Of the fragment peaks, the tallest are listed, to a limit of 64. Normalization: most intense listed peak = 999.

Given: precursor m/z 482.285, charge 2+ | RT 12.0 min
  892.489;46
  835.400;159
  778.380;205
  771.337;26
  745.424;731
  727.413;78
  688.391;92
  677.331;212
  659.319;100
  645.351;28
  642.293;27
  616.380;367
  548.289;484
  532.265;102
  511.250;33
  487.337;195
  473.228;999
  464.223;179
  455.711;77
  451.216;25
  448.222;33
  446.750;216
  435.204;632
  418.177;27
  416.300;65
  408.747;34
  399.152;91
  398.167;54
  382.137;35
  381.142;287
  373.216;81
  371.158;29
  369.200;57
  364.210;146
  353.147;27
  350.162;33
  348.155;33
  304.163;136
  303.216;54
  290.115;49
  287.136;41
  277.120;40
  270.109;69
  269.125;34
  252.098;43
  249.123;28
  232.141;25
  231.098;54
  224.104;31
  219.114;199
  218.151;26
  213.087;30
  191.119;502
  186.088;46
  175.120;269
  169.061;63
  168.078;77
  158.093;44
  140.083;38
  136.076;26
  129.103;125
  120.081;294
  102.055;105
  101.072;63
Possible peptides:
* FKEIVEAK	highly likely, 90%
Mods: none
Chemical formula: C45H74N10O13
Intensity explained: 8%
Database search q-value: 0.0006
Order not shown by the fragments: E3-E6, A7-K8
Fragment ions: immonium E (102.055) | immonium F (120.081) | y1-H2O (129.103) | y2 (218.151) | y7++ (408.747) | y6 (688.391)
Likely also present: QGTEIMER [z=2] - y1 (175.120) | b2 (186.088) | b3 (287.136) | y2 (304.163) | y3 (435.204) | y4 (548.289) | y5 (677.331) | y6 (778.380) | y7 (835.400)

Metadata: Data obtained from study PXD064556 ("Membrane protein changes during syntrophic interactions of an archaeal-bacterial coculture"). Species in the dataset: Nitratidesulfovibrio vulgaris str. Hildenborough and Methanococcus maripaludis S2. Sample details: material: whole cells; medium: CCMA medium, anaerobic, 37 °C; time: stationary phase. Peptides were generated by digestion with trypsin. Instrument: Orbitrap Exploris 480, HCD.